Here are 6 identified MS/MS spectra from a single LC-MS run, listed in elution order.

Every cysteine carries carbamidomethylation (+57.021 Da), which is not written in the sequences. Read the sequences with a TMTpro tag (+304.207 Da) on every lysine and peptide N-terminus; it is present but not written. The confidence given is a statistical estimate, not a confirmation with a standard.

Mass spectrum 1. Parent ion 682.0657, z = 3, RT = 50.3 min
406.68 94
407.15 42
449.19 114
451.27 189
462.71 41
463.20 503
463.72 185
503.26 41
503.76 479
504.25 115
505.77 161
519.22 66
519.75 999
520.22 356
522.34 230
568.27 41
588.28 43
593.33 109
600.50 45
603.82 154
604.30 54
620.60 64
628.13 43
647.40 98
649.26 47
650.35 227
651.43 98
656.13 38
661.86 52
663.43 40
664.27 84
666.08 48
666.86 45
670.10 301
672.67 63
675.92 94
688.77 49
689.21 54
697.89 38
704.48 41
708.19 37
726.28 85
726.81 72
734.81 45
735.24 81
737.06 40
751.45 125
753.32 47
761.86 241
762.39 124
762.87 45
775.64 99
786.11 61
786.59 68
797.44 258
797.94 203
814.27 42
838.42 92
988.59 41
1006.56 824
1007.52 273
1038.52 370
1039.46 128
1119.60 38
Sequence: GAHQNIIPASTGAAK (firm, 99%)
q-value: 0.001
Marked peaks: 519.75: b7++, 1006.56: y8, 463.20: b6++, 503.76: y8++, 1038.52: b7, 1007.52: y8 13C, 797.44: b14++ or y13-H2O++, 761.86: b13++, 522.34: y2, 650.35: y4, 451.27: y1, 603.82: b9++, 1039.46: b7 13C, 751.45: y5, 593.33: y3, 647.40: b10++, 651.43: y4 13C, 406.68: b5++, 838.42: y6, 726.28: b12++, 568.27: b8++, 1119.60: y9, 697.89: b11++

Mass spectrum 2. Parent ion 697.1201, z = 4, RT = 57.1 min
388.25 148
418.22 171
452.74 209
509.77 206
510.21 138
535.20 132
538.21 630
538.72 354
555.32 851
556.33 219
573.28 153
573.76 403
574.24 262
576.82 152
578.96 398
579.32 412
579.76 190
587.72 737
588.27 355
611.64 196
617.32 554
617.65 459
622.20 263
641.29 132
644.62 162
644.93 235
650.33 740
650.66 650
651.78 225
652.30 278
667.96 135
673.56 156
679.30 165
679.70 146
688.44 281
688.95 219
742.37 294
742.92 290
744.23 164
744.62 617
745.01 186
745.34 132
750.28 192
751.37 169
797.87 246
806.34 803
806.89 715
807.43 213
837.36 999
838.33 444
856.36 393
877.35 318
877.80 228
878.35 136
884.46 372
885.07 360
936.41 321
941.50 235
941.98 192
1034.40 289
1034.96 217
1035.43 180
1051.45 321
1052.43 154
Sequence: LHYGENGVQKDVSQSSICR (firm, 99%)
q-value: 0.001 | Protein match: Semenogelin II (A0A5F8AN13) | Location: 412-430
Marked peaks: 837.36: y7, 555.32: b2, 806.34: y11++, 587.72: b8++, 650.66: b12+++, 538.21: y11+++ or b7++, 744.62: y17+++, 617.65: b11+++, 838.33: y7 13C, 856.36: y12++, 884.46: y13++, 936.41: y8, 1051.45: y9, 742.37: y10++, 622.20: y5, 941.50: y14++, 556.33: b2 13C, 1034.96: y16++, 452.74: b5++, 509.77: b6++, 750.28: y6, 418.22: b1, 1052.43: y9 13C, 388.25: b4++, 535.20: y4

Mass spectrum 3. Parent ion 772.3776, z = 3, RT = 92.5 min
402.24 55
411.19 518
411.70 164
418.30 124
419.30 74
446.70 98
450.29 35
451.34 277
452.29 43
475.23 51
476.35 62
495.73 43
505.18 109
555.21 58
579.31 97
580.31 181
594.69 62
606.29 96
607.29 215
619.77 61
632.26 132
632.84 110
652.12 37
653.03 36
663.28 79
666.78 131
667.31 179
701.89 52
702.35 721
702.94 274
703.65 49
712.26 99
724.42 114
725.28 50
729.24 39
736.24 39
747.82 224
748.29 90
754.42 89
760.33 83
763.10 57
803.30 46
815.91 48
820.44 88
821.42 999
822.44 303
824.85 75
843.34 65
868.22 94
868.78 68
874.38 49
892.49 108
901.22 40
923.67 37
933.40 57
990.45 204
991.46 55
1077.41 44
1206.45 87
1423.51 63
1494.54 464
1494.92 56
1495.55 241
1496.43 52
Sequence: FDEFFSEGCAPGSEK (firm, 99%)
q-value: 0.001
Marked peaks: 821.42: y5, 411.19: y5++, 1494.54: b10, 822.44: y5 13C, 451.34: y1, 747.82: b10++, 990.45: b5, 580.31: y2, 667.31: y3, 632.26: b8++, 724.42: y4, 892.49: y6, 712.26: b9++, 446.70: y6++, 868.22: b13++, 1206.45: b7, 663.28: y10++, 824.85: b12++, 843.34: b4, 1423.51: b9, 594.69: b7-H2O++, 619.77: y9++, 555.21: y8++, 991.46: b5 13C, 725.28: y4 13C, 815.91: b12-H2O++, 1077.41: b6, 452.29: b1

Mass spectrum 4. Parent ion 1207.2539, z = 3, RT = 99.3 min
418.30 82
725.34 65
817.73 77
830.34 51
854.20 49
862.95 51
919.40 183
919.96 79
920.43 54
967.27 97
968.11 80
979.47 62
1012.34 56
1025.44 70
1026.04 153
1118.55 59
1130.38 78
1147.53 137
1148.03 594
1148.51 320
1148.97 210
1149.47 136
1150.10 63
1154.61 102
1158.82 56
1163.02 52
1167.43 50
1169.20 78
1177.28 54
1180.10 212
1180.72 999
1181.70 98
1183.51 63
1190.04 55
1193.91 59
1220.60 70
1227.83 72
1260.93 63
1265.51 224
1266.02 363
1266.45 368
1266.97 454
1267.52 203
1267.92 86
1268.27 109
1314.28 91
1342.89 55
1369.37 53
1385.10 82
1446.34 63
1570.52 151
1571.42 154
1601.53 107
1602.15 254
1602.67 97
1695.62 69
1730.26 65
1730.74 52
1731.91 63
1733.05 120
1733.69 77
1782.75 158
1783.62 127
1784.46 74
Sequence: IPGKQDSVMCLPDSQWSDIEEFCNR (good, 90%)
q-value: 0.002
Marked peaks: 1602.15: y24++, 919.40: b11++, 1782.75: y14, 1571.42: y12 13C, 1026.04: b13++, 1570.52: y12, 1783.62: y14 13C, 967.27: y7, 418.30: b1, 1169.20: y9, 725.34: y5, 862.95: b10++, 854.20: y6

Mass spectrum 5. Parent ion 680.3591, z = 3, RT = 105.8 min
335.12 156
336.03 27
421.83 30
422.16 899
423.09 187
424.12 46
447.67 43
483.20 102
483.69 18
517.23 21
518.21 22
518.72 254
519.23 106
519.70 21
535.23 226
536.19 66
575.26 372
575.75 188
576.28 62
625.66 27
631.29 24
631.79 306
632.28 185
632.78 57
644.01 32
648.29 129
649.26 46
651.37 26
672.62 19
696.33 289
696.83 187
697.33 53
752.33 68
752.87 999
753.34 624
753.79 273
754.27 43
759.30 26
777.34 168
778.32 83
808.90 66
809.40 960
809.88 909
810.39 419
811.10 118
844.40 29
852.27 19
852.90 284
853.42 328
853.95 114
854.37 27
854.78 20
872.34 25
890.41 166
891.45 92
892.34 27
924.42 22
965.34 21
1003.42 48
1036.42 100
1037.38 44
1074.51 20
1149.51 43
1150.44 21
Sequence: GMGTNEAAIIEILSCR (firm, 99%)
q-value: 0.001
Marked peaks: 752.87: b12++, 809.40: b13++, 422.16: y3, 575.26: b9++, 853.42: b14++, 631.79: b10++, 696.33: b11++, 518.72: b8++, 535.23: y4, 423.09: y3 13C, 777.34: y6, 890.41: y7, 335.12: y2, 648.29: y5, 483.20: b7++, 1036.42: b8, 891.45: y7 13C, 778.32: y6 13C, 536.19: y4 13C, 1003.42: y8, 649.26: y5 13C, 1037.38: b8 13C, 1149.51: b9, 759.30: y6-H2O, 651.37: b4, 872.34: y7-H2O, 631.29: y5-NH3, 518.21: y4-NH3, 1150.44: b9 13C, 965.34: b7, 517.23: y4-H2O, 1074.51: y9

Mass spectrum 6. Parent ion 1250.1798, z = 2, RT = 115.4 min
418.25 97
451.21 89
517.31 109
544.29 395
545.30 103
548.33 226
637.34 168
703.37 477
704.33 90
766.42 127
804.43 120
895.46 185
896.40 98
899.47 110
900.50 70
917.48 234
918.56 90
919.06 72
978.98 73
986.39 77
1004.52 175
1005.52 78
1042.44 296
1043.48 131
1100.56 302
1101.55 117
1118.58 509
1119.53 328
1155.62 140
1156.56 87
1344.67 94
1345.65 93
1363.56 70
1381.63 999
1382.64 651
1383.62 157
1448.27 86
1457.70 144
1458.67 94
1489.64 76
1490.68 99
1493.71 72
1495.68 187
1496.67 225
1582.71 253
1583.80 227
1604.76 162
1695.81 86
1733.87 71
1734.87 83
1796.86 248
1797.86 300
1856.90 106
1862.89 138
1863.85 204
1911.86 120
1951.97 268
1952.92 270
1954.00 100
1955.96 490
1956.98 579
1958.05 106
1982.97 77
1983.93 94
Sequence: IVADTLSNPELFEEWK (good, 90%)
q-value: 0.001
Marked peaks: 1381.63: y8, 1382.64: y8 13C, 1118.58: b8, 703.37: b4, 1119.53: b8 13C, 1100.56: b8-H2O, 1797.86: y12 13C, 1042.44: y5, 1582.71: y10, 1796.86: y12, 917.48: b6, 1583.80: y10 13C, 1495.68: y9, 895.46: y4, 1004.52: b7, 637.34: y2, 1604.76: b12, 1457.70: b11, 1155.62: y6, 1862.89: b14, 1043.48: y5 13C, 766.42: y3, 1911.86: y13, 804.43: b5, 899.47: b6-H2O, 517.31: b2, 896.40: y4 13C, 418.25: b1, 1983.93: y14 13C, 1458.67: b11 13C, 1344.67: b10, 1345.65: b10 13C, 918.56: b6 13C, 704.33: b4 13C, 451.21: y1, 1156.56: y6 13C, 1695.81: y11, 1734.87: b13 13C, 1005.52: b7 13C, 1982.97: y14, 986.39: b7-H2O, 1733.87: b13, 1363.56: y8-H2O

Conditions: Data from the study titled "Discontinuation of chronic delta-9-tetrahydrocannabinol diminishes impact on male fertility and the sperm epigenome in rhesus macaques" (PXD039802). Source organism: Macaca mulatta. Sample details: run type: fraction series; material: seminal fluid; mixed conditions: pre-THC, moderate THC, heavy THC and post-discontinuation samples plus pooled reference. The protease here was trypsin. Instrument used: Orbitrap Fusion. Fragment m/z values are accurate only to about 0.5.